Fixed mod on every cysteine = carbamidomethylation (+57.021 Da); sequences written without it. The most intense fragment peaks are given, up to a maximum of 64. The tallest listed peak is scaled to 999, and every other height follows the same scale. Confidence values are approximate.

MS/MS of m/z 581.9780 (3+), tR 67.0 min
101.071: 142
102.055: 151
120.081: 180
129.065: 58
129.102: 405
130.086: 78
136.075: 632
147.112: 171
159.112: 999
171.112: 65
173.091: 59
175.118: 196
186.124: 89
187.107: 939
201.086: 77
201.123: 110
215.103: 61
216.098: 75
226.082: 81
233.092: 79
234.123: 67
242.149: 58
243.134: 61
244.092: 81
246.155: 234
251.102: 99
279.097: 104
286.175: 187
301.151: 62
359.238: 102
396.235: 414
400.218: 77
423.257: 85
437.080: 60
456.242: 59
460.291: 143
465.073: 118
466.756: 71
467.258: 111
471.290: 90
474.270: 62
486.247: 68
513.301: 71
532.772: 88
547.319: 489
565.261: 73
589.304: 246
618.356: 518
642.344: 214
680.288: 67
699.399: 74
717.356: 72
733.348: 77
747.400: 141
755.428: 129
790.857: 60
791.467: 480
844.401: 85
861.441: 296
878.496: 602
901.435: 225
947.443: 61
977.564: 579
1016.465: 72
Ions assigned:
ion	m/z
y1 +R	175.12
y2 +A	246.16
y3 +I	359.24
y4 +T	460.29
y5 +S	547.32
y6 +A	618.36
y7 +E	747.40
y8 +N	861.44
b2 +GK	186.12
b3 +D	301.15
b4 +V	400.22
b5 +L	513.30
b6 +E	642.34
b7 +I	755.43
y9-H2O(2+)	486.25
immonium Q	101.07
immonium E	102.06
Candidate: GKDVLEIQNEASTIAR (confidence 0.99)
Mods: none
Chemical formula: C73H126N22O27
Cleavages seen: 14 of 15
From protein: alpha,alpha-trehalose-phosphate synthase (UDP-forming) (MARPO_0128s0020, A0A2R6W8M4)
Likely also present: SVVSPTAVLYK (2+), giving y1 147.11, b2 187.11, b3 286.18, y3 423.26, y7 791.47, y8 878.50, y9 977.56

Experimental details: The biological material was derived from Marchantia polymorpha. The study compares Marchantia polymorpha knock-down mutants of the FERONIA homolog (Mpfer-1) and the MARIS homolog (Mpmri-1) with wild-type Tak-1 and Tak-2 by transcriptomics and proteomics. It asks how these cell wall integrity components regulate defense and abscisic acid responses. Recorded for this sample: run type: fraction series; material: thallus with rhizoids; pooled conditions: Tak-1, Tak-2, Mpfer-1, Mpmri-1; extract: strong cation exchange fractionation; fraction: SCX fraction 6. Digestion of the proteins employed trypsin. Acquisition: HCD on Q Exactive Plus.